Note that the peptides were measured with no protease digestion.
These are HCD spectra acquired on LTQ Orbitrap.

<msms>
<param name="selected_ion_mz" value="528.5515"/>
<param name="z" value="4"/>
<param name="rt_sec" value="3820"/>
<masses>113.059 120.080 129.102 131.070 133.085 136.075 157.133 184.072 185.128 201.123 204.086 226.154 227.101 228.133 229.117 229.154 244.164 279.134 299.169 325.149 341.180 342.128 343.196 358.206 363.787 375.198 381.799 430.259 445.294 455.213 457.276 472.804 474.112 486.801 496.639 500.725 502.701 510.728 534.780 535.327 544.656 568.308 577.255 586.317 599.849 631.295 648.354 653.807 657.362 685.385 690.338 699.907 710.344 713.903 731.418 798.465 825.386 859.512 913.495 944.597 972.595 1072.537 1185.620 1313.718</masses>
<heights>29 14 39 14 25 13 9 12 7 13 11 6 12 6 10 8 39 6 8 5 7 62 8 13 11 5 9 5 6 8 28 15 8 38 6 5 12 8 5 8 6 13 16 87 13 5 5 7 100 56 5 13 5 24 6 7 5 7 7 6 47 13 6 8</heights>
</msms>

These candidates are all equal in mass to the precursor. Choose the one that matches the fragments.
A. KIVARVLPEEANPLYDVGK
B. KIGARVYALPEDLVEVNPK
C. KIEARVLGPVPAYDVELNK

Answer: B

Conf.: 99%
Peak labels: 657.362 (b12++) | 586.317 (y5+) | 342.128 (PED internal) | 685.385 (y6+) | 972.595 (b9+) | 129.102 (y1-H2O+) | 244.164 (y2+) | 486.801 (b9++) | 457.276 (y4+) | 713.903 (b13++) | 136.075 (Y immonium) | 358.206 (y3+) | 599.849 (b11++) | 201.123 (DL-CO internal) | 568.308 (y5-H2O+) | 227.101 (PE internal) | 229.117 (DL internal) | 157.133 (AL-CO internal) | 455.213 (LPED internal) | 343.196 (y6++) | 535.327 (b10++) | 1313.718 (b12+) | 859.512 (b8+) | 341.180 (y3-NH3+) | 798.465 (y7+) | 913.495 (y8+) | 185.128 (AL internal) | 226.154 (y2-H2O+) | 944.597 (a9+) | 430.259 (b8++) | 648.354 (b12-H2O++)